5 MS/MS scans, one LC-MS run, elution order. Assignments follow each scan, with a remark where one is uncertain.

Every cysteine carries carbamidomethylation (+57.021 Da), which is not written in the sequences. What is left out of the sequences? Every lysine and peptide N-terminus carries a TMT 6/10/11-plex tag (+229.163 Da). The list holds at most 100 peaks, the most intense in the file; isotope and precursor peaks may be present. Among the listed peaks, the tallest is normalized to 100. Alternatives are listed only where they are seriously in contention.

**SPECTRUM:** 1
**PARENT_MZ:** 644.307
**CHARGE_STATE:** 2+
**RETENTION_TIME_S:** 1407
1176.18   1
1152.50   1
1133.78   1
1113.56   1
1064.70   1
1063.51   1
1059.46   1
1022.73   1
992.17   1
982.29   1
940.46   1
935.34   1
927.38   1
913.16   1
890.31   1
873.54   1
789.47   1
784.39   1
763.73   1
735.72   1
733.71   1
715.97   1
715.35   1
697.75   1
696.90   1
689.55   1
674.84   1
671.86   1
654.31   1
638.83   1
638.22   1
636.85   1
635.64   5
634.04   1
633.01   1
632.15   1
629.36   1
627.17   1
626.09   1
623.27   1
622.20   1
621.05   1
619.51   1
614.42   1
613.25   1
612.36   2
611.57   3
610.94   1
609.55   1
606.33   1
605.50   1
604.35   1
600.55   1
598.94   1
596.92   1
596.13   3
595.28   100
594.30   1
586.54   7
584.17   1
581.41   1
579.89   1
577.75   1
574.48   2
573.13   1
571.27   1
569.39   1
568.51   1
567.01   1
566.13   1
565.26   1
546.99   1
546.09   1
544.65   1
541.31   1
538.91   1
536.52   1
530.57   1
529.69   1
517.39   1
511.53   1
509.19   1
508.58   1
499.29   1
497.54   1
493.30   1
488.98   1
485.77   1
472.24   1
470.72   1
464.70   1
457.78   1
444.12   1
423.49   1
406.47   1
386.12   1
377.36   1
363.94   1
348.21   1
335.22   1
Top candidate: RLS(ph)ESACR
Estimated probability: 55%
Alternatives: RLSES(ph)ACR, probability 35%
Fragment matches, taking the likeliest candidate: prec-H3PO4++ at 595.28

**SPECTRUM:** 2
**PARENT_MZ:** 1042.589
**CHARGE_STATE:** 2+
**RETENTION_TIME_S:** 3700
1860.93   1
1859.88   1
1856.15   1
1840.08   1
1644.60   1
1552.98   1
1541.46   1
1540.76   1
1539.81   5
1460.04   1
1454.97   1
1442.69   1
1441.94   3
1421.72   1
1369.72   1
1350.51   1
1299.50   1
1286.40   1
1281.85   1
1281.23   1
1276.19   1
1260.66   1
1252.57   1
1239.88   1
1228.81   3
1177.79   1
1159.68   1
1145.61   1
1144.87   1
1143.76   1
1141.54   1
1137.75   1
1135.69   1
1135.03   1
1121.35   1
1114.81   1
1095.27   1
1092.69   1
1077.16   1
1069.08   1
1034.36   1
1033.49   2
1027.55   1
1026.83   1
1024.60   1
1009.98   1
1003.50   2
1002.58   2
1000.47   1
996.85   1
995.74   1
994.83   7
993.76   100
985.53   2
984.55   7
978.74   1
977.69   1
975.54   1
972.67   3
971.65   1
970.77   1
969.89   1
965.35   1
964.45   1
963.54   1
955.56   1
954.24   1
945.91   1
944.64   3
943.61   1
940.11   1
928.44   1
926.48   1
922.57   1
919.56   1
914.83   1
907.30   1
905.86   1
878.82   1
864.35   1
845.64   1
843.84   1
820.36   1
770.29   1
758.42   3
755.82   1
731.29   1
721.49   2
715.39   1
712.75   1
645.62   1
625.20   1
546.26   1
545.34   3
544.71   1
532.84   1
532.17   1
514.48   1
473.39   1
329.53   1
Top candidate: VTDGISKS(ph)PEKR
Estimated probability: 40%
Alternatives: VTDGIS(ph)KSPEKR, probability 20%
Fragment matches, taking the likeliest candidate: prec-H3PO4++ at 993.76 | y9 at 1539.81 | b3 at 545.34 | y4 at 758.42 | b8-H3PO4 at 1228.81 | y9-H3PO4 at 1441.94 | prec-H2O++ at 1033.49 | y9-H3PO4++ at 721.49 | y9 isotope at 1540.76 | b3 isotope at 546.26

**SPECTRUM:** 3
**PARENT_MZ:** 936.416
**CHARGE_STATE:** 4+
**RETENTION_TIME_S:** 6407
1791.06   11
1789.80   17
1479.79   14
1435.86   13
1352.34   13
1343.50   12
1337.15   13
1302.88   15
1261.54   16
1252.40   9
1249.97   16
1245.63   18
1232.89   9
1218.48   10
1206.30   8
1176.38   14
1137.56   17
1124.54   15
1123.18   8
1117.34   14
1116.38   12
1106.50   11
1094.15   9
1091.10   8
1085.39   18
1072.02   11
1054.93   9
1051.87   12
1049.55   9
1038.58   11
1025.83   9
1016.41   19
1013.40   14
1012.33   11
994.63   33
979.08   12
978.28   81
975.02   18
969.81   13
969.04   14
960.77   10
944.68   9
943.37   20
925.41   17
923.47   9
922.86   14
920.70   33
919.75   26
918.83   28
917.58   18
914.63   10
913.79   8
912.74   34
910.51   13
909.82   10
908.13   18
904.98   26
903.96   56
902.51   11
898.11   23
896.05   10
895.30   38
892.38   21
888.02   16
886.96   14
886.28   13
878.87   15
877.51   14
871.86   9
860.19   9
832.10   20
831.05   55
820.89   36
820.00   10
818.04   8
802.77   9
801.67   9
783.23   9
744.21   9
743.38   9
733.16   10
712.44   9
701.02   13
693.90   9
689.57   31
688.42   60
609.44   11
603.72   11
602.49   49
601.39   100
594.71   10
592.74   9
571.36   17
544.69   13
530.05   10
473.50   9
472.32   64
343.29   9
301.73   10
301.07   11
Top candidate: ELVGDTGSQEGDNEQPSGSETEEDPS(ph)ASPQK
Estimated probability: 30%
Alternatives: ELVGDTGSQEGDNEQPSGS(ph)ETEEDPSASPQK, probability 25%; ELVGDTGSQEGDNEQPS(ph)GSETEEDPSASPQK, probability 15%; ELVGDTGSQEGDNEQPSGSET(ph)EEDPSASPQK, probability 15%
Fragment matches, taking the likeliest candidate: y3 at 601.39 | y16++ or b17-H2O++ at 978.28 | b2 at 472.32 | y4 at 688.42 | b14++ at 831.05 | y3 isotope at 602.49 | b15++ at 895.30 | y4 isotope at 689.57 | b16++ at 943.37 | b10 at 1245.63 | y7-H3PO4 at 925.41 | b3 at 571.36 | y18++ at 1106.50 | b2 isotope at 473.50 | b5 at 743.38

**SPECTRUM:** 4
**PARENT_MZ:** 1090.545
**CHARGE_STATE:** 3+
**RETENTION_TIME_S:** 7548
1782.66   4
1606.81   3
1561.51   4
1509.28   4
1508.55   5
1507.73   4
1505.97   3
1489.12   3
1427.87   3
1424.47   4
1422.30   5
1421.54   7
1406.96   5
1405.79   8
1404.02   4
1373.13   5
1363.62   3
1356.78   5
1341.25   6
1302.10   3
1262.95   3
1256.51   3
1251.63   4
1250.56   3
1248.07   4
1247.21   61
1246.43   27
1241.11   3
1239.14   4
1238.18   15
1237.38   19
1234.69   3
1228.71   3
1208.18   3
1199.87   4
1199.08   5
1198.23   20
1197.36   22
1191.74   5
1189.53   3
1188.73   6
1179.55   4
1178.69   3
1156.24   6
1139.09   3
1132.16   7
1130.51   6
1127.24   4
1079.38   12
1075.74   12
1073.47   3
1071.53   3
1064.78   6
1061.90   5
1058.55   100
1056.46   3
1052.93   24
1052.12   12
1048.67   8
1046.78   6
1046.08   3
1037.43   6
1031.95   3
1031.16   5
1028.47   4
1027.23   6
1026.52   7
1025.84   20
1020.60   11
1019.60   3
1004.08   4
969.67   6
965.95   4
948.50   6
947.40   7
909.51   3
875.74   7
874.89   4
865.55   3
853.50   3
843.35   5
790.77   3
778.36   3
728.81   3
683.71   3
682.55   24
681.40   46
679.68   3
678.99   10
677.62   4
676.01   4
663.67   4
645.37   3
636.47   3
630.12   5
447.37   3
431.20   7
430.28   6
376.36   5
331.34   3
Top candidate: TVPAT(ph)PPRTGS(ph)PLTVATGNDQAATEAK
Estimated probability: 40%
Alternatives: TVPATPPRTGS(ph)PLTVAT(ph)GNDQAATEAK, probability 15%; TVPATPPRTGS(ph)PLT(ph)VATGNDQAATEAK, probability 5%; TVPAT(ph)PPRTGSPLTVATGNDQAAT(ph)EAK, probability 5%
Fragment matches, taking the likeliest candidate: b5-H3PO4 at 681.40 | y22++ at 1246.43 | b5-H3PO4 isotope at 682.55 | y22-H3PO4++ or y21++ at 1197.36 | y22-H2O++ at 1237.38 | y18++ at 1020.60 | b11-H3PO4++ at 678.99 | y12 at 1405.79 | b11-H3PO4 at 1356.78 | y12 isotope at 1406.96 | y1 at 376.36 | y2 at 447.37 | b1 at 331.34

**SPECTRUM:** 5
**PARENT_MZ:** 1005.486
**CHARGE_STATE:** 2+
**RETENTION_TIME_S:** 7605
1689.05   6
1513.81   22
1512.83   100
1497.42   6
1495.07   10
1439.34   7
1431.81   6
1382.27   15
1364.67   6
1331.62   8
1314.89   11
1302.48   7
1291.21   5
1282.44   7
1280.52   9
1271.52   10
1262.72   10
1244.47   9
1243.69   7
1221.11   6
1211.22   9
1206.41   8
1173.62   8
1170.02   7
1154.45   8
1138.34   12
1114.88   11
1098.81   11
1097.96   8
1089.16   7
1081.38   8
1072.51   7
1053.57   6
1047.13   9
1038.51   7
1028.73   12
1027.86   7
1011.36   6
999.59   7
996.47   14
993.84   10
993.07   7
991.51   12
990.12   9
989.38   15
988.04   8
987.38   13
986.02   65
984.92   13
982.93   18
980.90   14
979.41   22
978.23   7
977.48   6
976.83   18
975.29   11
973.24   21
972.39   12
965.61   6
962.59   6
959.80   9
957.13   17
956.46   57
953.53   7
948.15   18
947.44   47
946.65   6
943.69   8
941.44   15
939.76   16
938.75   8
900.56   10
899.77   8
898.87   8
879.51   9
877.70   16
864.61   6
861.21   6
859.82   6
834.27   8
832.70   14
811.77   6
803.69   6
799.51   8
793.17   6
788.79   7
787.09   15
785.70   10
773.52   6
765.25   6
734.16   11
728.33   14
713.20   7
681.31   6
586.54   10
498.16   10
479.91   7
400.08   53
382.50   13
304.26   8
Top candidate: ST(ph)PTAEDVTAPLVDER
Estimated probability: 70%
Alternatives: S(ph)TPTAEDVTAPLVDER, probability 25%
Fragment matches, taking the likeliest candidate: y14 at 1512.83 | prec-H3PO4++ at 956.46 | b2-H3PO4 at 400.08 | y14 isotope at 1513.81 | y6 at 728.33 | prec-H2O++ at 996.47 | y12 at 1314.89 | b2 at 498.16 | y8 at 900.56 | y7 at 799.51 | y2 at 304.26 | y11 at 1243.69 | b10 at 1282.44 | y9 at 999.59 | b7 at 1011.36

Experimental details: The sample originates from Mus musculus. Conditions of this sample: material: striatum; treatment: L-DOPA; extract: phosphopeptide enrichment (Fe-NTA). Enzyme: trypsin. Data were collected with CID fragmentation on Orbitrap Fusion. Fragment m/z values are accurate only to about 0.5.